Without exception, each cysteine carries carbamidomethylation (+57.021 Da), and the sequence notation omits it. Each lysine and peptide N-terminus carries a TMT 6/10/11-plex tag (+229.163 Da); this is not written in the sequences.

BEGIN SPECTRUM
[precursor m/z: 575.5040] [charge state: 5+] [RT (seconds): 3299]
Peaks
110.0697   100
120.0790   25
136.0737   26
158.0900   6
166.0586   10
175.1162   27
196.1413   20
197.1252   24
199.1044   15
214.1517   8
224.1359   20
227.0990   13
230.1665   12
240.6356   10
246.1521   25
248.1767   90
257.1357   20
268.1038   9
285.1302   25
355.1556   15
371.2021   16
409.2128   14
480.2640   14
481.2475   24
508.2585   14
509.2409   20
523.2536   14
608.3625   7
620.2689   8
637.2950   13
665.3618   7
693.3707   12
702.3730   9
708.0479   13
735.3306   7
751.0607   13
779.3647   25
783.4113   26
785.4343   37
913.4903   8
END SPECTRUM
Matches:
* QLFHPEQLITGKEDAANNYAR: 0.90
PTMs: only the fixed ones | Formula: C122[13C]8H203N33[15N]2O38 | Error: -13.9 ppm | Explained intensity: 39% | Backbone bonds with an ion: 6 of 20 | Neutral mass: 2872.484 Da
Labelled peaks: {"Imm-H": 110.0697, "Imm-F": 120.0790, "Imm-Y": 136.0737, "y1-NH3": 158.0900, "y1": 175.1162, "intact tag": 230.1665, "y2": 246.1521, "PEQ internal": 355.1556, "y3": 409.2128, "y4": 523.2536, "y5-NH3": 620.2689, "y5": 637.2950, "y7": 779.3647}

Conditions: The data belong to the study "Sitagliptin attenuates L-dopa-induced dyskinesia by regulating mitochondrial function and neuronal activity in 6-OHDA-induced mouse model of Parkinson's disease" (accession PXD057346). Species: Mus musculus. Digestion of the proteins employed trypsin. The measurements used Orbitrap Exploris 240 as the mass spectrometer and HCD for fragmentation.